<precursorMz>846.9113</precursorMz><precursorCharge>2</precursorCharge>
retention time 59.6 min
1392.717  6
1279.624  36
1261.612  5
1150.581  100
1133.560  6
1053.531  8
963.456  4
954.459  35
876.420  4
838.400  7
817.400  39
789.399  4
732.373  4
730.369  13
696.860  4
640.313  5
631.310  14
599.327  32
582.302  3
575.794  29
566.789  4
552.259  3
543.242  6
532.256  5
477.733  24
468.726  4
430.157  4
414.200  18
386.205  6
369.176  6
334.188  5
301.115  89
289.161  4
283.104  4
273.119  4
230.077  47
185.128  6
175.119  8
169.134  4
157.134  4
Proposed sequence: DNAIEPVHSMPNVNR
Confidence: 99%
Formula: C70H113N23O24S
Intensity explained: 97%
Bond coverage: 12 of 14
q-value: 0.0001
Neutral mass: 1691.808 Da
Order taken from the database: P11-V13
Interpreted peaks: {"157.134": "internal AI-CO", "175.119": "y1", "185.128": "internal AI", "230.077": "b2", "273.119": "a3", "283.104": "b3-H2O", "289.161": "y2", "301.115": "b3", "334.188": "internal PVH", "386.205": "a4", "414.200": "b4", "468.726": "y8-H2O²⁺", "477.733": "y8²⁺", "543.242": "b5", "552.259": "internal PVHSM", "566.789": "y10-H2O²⁺", "575.794": "y10²⁺", "582.302": "y5-NH3", "599.327": "y5", "631.310": "y11-H2O²⁺", "640.313": "y11²⁺", "696.860": "y12²⁺", "730.369": "y6", "732.373": "y13²⁺", "789.399": "y14²⁺", "817.400": "y7", "838.400": "precursor-NH3²⁺", "876.420": "b8", "954.459": "y8", "963.456": "b9", "1053.531": "y9", "1133.560": "y10-NH3", "1150.581": "y10", "1261.612": "y11-H2O", "1279.624": "y11", "1392.717": "y12"}

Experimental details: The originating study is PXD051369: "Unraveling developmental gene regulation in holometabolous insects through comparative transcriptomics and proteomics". organism=Bombyx mori. Peptides were generated by digestion with trypsin. Acquisition details: instrument Orbitrap Exploris 480, fragmentation HCD.